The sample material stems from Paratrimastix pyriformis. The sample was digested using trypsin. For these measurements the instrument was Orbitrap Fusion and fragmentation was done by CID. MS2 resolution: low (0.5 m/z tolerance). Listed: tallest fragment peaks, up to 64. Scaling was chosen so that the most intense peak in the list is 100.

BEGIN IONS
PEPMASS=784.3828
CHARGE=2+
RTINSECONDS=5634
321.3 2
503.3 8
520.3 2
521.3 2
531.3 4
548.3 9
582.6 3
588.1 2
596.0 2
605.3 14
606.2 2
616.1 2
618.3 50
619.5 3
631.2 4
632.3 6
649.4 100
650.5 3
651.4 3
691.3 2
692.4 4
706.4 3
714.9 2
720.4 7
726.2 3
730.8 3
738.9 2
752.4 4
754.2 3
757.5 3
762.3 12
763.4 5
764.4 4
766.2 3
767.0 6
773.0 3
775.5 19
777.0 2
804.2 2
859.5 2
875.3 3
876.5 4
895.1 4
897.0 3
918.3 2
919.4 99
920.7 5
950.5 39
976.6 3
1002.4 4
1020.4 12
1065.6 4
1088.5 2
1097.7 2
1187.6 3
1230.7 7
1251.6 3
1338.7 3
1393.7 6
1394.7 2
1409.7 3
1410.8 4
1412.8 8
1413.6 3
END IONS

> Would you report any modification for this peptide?
Yes, it is modified: a TMT 6/10/11-plex tag on the N-terminus.

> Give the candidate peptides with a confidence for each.
1) [+229.1629]-SGEDWDTPLYR (near certain)

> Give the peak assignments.
649.4 = y_5, 919.4 = b_6, 618.3 = b_4, 950.5 = y_7, 775.5 = prec-H2O^2, 1020.4 = b_7, 548.3 = y_4, 503.3 = b_3, 1230.7 = b_9, 1393.7 = b_10, 1065.6 = y_8, 531.3 = y_4-NH3, 1002.4 = b_7-H2O, 1251.6 = y_10, 650.5 = y_5+i, 321.3 = y_2-NH3, 1394.7 = b_10+i

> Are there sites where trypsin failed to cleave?
No missed sites.

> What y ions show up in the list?
y4, y5, y7, y8 and y10.